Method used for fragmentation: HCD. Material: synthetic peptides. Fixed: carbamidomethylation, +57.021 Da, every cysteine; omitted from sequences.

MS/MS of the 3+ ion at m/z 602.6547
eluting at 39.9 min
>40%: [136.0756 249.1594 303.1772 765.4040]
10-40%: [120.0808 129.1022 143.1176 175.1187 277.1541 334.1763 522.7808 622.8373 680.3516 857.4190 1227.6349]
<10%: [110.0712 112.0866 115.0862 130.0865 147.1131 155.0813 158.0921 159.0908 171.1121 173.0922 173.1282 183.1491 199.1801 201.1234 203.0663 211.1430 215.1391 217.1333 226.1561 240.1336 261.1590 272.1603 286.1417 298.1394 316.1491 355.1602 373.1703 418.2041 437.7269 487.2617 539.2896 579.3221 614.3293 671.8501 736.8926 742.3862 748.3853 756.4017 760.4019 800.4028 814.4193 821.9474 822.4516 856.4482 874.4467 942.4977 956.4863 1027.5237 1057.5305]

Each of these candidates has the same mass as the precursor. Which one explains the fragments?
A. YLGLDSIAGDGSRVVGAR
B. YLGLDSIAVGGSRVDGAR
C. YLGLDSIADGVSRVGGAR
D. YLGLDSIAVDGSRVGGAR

Option B: YLGLDSIAVGGSRVDGAR. Count the b and y ions that match: 12 for A, 16 for B, 12 for C and 14 for D.

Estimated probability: 99%
Annotation: 175.1187 y1, 303.1772 y3, 418.2041 y4, 760.4019 y7, 874.4467 y9, 437.7269 y9++, 487.2617 y10++, 522.7808 y11++, 579.3221 y12++, 622.8373 y13++, 680.3516 y14++, 736.8926 y15++, 765.4040 y16++, 821.9474 y17++, 277.1541 b2, 334.1763 b3, 158.0921 y1-NH3, 800.4028 y8-NH3, 857.4190 y9-NH3, 956.4863 y10-NH3, 1027.5237 y11-NH3, 1227.6349 y13-NH3, 614.3293 y13-NH3++, 756.4017 y16-H2O++, 249.1594 a2, 143.1176 internal LG-CO, 171.1121 internal LG, 173.1282 internal SI-CO, 201.1234 internal SI, 203.0663 internal DS, 272.1603 internal SIA, 286.1417 internal GLD, 298.1394 internal LDS-H2O, 316.1491 internal LDS, 373.1703 internal GLDS, 112.0866 imm. R-NH3, 136.0756 imm. Y, 822.4516 y17++ M+1